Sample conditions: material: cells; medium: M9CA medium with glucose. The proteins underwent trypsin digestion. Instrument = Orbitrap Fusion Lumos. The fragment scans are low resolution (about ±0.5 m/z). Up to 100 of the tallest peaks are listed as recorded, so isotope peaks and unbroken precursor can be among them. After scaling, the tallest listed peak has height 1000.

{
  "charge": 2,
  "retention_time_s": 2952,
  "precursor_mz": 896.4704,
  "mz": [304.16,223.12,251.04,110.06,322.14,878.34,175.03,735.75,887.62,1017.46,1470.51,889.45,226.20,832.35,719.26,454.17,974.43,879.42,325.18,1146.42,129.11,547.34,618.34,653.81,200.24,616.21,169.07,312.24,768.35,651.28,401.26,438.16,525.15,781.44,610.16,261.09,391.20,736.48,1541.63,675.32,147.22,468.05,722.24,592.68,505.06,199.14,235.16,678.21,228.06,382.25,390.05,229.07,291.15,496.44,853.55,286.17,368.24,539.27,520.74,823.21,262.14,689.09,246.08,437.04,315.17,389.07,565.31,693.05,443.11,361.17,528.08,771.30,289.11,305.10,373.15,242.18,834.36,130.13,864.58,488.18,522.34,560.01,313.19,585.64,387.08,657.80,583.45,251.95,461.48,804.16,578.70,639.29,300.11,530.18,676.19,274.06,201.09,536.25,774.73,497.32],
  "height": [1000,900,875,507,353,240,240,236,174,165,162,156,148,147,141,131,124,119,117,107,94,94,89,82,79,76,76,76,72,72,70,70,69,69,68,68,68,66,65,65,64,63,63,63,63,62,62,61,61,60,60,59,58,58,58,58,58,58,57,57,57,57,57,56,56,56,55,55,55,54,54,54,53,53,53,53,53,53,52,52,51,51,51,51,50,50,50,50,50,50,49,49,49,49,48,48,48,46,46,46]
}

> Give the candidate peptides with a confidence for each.
#1 HIAPQVEQGITINSER | firm

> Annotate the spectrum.
175.03 is y1; 223.12 is a2; 251.04 is b2; 286.17 is y2-H2O; 304.16 is y2; 322.14 is b3; 373.15 is y3-H2O; 401.26 is b4-H2O; 488.18 is y4-NH3; 505.06 is y4; 530.18 is b5-NH3; 547.34 is b5; 618.34 is y5 or a6; 719.26 is y6; 735.75 is y13++ or b14-H2O++; 771.30 is y14++; 832.35 is y7; 887.62 is parent-H2O++; 889.45 is y8; 1017.46 is y9; 1146.42 is y10; 1470.51 is y13 or b14-H2O; 1541.63 is y14

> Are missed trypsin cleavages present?
It has none.

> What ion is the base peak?
m/z 304.16: y2, the last 2 residues (ER), charge 1+.